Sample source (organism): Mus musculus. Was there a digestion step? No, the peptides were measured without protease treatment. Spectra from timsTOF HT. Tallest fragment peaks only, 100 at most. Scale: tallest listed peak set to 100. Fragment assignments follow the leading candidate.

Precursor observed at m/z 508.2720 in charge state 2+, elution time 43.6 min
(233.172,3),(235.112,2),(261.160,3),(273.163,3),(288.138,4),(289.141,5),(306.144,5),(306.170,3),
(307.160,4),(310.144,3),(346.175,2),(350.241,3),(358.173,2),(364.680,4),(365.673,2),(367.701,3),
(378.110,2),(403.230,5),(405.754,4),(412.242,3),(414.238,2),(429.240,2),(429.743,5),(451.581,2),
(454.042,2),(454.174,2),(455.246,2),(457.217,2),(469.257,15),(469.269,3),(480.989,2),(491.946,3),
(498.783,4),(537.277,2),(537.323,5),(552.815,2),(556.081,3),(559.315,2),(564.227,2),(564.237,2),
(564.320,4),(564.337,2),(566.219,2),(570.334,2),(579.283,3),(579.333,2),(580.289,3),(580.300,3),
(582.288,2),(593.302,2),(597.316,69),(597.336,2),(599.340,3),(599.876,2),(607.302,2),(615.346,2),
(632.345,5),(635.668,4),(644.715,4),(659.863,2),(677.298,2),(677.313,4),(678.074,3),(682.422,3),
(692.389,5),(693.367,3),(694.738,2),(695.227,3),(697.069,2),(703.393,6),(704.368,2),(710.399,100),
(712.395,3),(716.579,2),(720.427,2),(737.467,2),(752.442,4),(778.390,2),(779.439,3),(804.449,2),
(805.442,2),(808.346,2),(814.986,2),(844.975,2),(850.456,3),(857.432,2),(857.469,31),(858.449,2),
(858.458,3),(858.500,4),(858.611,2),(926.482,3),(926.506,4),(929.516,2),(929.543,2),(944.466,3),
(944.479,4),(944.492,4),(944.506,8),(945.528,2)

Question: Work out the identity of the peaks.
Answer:
ion	m/z
y5	710.399
y4	597.316
y6	857.469
y3	469.257
y7	944.506
b6	703.393
b3	306.144
b3-H2O	288.138
y7-H2O	926.482
b7	850.456
internal FL	261.160
y4-NH3	580.289
y5-NH3	693.367
y6++	429.240

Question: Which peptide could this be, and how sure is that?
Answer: ASFLQRFF [very high]

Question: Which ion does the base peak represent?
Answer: The identity of the m/z 710.399 peak is y5: the last 5 residues (LQRFF), charge 1+.

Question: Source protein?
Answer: Aspartate aminotransferase, mitochondrial (Got2, P05202), residues 142 to 149.